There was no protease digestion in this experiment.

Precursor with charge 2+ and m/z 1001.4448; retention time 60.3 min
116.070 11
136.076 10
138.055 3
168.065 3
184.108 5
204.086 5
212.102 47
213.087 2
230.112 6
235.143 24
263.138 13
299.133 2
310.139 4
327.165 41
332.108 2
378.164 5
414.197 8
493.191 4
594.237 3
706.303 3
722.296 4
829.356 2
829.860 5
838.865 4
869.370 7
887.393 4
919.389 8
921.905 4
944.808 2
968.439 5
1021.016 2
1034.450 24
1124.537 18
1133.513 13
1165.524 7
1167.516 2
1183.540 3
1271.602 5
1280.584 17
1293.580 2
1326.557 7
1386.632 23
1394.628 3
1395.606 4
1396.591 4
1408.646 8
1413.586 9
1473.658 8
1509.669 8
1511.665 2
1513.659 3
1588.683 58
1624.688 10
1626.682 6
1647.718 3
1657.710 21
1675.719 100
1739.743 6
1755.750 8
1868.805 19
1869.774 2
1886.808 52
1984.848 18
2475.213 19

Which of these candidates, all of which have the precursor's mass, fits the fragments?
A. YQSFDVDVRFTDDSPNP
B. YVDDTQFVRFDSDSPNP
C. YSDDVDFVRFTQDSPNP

The answer is B. Matched b and y ions per candidate: 8 for A, 23 for B and 8 for C.

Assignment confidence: 99%
Matched peaks: y1 at 116.070 | y2 at 230.112 | y3 at 327.165 | y4 at 414.197 | y9 at 1034.450 | y10 at 1133.513 | y11 at 1280.584 | y12 at 1408.646 | y15 at 1739.743 | b2 at 263.138 | b3 at 378.164 | b4 at 493.191 | b5 at 594.237 | b6 at 722.296 | b7 at 869.370 | b8 at 968.439 | b9 at 1124.537 | b10 at 1271.602 | b11 at 1386.632 | b12 at 1473.658 | b13 at 1588.683 | b14 at 1675.719 | b16 at 1886.808 | y2-H2O at 212.102 | y2-NH3 at 213.087 | y3-NH3 at 310.139 | b14-H2O at 1657.710 | b14-H2O++ at 829.356 | b15-NH3 at 1755.750 | b16-H2O at 1868.805 | b16-NH3 at 1869.774 | a2 at 235.143 | a14 at 1647.718 | internal SPN at 299.133 | internal DDT at 332.108 | immonium Y at 136.076